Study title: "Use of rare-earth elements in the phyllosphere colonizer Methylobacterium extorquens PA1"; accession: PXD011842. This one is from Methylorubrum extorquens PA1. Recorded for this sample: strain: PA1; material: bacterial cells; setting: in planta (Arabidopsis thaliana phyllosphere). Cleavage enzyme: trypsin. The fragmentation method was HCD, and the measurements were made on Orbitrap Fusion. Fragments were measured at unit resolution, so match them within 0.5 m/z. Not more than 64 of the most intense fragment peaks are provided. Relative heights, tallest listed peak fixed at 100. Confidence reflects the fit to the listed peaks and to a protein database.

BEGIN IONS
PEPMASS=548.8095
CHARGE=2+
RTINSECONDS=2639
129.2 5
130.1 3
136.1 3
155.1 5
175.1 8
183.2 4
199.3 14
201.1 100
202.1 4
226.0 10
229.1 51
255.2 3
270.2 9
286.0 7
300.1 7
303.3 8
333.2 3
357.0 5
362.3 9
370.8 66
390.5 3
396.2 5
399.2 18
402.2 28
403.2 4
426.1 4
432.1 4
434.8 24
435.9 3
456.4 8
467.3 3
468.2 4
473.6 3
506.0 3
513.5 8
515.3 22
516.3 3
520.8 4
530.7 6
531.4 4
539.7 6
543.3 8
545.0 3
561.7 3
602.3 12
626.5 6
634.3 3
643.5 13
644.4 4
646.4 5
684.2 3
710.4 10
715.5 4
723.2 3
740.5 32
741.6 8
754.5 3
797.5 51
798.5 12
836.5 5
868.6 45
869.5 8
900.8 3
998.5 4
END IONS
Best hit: DIAGPQIVQR 99%
Mods: none
Elemental formula: C47H81N15O15
Precursor error: +0.7 ppm
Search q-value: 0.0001
Precursor neutral mass: 1095.604 Da
Order not shown by the fragments: D1-I2
What each peak is: 175.1 -> y1; 201.1 -> a2; 229.1 -> b2; 300.1 -> b3; 303.3 -> y2; 370.8 -> y6^2+; 399.2 -> y7^2+; 402.2 -> y3; 403.2 -> y3 iso1; 434.8 -> y8^2+; 515.3 -> y4; 516.3 -> y4 iso1; 626.5 -> y5-NH3; 643.5 -> y5; 644.4 -> y5 iso1; 740.5 -> y6; 741.6 -> y6 iso1; 797.5 -> y7; 798.5 -> y7 iso1; 868.6 -> y8; 869.5 -> y8 iso1